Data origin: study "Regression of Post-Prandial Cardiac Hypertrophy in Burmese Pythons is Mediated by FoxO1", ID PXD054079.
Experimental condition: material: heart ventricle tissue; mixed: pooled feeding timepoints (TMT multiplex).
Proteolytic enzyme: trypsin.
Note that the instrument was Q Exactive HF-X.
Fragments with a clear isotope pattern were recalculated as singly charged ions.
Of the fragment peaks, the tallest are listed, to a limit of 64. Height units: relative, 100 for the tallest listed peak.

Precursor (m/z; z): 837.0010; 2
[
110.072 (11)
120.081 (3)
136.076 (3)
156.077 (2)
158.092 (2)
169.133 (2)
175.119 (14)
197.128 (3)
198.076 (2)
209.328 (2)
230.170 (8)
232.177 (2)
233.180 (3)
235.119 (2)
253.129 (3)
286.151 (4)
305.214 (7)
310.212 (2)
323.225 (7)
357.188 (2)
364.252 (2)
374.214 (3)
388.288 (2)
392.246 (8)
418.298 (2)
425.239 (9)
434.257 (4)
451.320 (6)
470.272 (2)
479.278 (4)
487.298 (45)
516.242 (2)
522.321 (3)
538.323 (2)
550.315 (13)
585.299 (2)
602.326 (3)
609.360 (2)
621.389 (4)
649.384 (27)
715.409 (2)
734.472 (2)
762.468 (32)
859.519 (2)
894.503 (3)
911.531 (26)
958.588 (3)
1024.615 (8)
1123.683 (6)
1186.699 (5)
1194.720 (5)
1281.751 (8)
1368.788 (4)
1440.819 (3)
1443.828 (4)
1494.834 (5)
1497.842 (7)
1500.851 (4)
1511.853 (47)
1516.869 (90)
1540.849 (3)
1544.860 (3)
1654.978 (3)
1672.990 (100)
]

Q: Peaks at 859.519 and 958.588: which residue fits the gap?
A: The residue mass of valine (V) is 99.068, which matches the gap of 99.069.

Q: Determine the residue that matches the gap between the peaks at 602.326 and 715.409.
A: Observed difference: 113.083. Matching residue: leucine or isoleucine (L/I). Residue mass: 113.084.

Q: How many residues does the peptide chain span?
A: 13 residues.

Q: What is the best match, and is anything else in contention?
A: [TMTpro]-SSAVIPVLDLAQR
Chance of being right: 99%

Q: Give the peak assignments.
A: 175.119 is y1; 374.214 is y3; 487.298 is y4; 602.326 is y5; 715.409 is y6; 911.531 is y8; 1024.615 is y9; 1123.683 is y10; 1194.720 is y11; 1281.751 is y12; 392.246 is b1; 479.278 is b2; 550.315 is b3; 649.384 is b4; 762.468 is b5; 859.519 is b6; 958.588 is b7; 1186.699 is b9; 158.092 is y1-NH3; 286.151 is y2-NH3; 357.188 is y3-NH3; 470.272 is y4-NH3; 585.299 is y5-NH3; 894.503 is y8-NH3; 364.252 is a1; 522.321 is a3; 621.389 is a4; 734.472 is a5; 1672.990 is precursor; 310.212 is int(VIP); 425.239 is int(PVLD); 538.323 is int(PVLDL); 609.360 is int(PVLDLA); 305.214 is tag ion

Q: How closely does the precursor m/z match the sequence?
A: Against the calculated m/z of 836.9995, the error is +1.8 ppm.

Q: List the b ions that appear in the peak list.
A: b1, b2, b3, b4, b5, b6, b7 and b9.

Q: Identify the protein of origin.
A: NADH dehydrogenase [ubiquinone] flavoprotein 2, mitochondrial isoform X1 (LOC103066080, A0A9F2WDI3), residues 72 to 84.